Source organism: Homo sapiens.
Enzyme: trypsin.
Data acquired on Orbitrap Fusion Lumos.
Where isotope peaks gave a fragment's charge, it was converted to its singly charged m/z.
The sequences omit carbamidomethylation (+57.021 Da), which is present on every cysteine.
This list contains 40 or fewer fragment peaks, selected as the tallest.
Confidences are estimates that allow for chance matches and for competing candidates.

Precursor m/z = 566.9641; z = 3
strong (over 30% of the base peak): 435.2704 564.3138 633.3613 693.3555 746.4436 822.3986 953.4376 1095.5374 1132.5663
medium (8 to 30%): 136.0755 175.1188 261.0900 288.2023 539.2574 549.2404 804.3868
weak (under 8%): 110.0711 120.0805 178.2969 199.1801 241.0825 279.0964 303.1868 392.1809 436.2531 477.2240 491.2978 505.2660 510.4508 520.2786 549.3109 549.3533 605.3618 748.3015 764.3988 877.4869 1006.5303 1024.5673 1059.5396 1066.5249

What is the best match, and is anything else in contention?
1) IKDYLLMEEEFIR, probability 0.99

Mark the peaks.
* 822.40 = y6
* 693.36 = y5
* 953.44 = y7
* 746.44 = b6
* 633.36 = b5
* 564.31 = y4
* 435.27 = y3
* 175.12 = y1
* 136.08 = Imm-Y
* 804.39 = y6-18
* 288.20 = y2
* 261.09 = internal ME
* 120.08 = Imm-F
* 520.28 = b4
* 477.22 = y7^2
* 877.49 = b7
* 392.18 = internal DYL
* 1066.52 = y8
* 605.36 = a5
* 1006.53 = b8
* 279.10 = internal DY
* 505.27 = internal DYLL

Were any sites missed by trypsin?
Yes, 1: after K2.

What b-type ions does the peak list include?
b4, b5, b6, b7 and b8.

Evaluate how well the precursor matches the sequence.
Theoretical m/z = 566.9639, thus error = +0.4 ppm.

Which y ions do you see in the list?
y1, y2, y3, y4, y5, y6, y7 and y8.